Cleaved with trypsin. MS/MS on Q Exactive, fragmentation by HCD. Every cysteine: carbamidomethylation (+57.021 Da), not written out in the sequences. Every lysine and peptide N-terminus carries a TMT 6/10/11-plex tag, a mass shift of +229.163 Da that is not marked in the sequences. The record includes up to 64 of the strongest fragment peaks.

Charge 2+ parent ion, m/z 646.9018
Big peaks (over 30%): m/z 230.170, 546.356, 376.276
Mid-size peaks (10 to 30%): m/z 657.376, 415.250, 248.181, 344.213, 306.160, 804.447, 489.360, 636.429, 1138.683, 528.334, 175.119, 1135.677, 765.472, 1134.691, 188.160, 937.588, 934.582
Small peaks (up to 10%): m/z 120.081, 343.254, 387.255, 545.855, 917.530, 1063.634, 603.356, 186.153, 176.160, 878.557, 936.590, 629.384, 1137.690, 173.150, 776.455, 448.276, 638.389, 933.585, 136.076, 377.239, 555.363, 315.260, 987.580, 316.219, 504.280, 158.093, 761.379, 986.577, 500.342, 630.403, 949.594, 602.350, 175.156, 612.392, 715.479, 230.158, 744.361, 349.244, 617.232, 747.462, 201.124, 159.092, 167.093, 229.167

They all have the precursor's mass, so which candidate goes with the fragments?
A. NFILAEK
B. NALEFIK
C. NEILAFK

Choice B, NALEFIK.

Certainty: 99%
Annotation:
- y1, 376.276
- y2, 489.360
- y3, 636.429
- y4, 765.472
- y5, 878.557
- y6, 949.594
- b1, 344.213
- b2, 415.250
- b3, 528.334
- b4, 657.376
- b5, 804.447
- b6, 917.530
- y4-H2O, 747.462
- a1, 316.219
- a2, 387.255
- a3, 500.342
- a4, 629.384
- a5, 776.455
- precursor-NH3²⁺, 638.389
- imm(F), 120.081
- cleaved tag, 230.170